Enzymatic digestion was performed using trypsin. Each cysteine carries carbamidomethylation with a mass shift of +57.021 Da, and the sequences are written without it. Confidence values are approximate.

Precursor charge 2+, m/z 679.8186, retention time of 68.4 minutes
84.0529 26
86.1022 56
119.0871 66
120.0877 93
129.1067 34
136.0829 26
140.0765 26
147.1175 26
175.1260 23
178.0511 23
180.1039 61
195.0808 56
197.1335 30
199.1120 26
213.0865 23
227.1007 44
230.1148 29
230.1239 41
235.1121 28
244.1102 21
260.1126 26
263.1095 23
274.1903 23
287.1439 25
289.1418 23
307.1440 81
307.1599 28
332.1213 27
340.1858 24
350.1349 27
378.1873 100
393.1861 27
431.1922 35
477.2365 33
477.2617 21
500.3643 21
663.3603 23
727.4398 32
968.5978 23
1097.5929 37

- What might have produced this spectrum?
  #1 TQGFFDSVVACK (99%)

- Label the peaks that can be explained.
  y3 (378.1873), y2 (307.1440), y1-H2O (129.1067), y4 (477.2365), b2 (230.1148), internal-FDS (350.1349), y1 (147.1175), b3 (287.1439), y6 (663.3603), b2-NH3 (213.0865), y2-H2O (289.1418)

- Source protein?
  Arginine--tRNA ligase (EC518_14180, A0A438W0G3, Helicobacter pylori), residues 28 to 39 (not unique: other genes encoding it, 2).

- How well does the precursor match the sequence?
  Since the calculated m/z is 679.8241, the error works out to -8.1 ppm.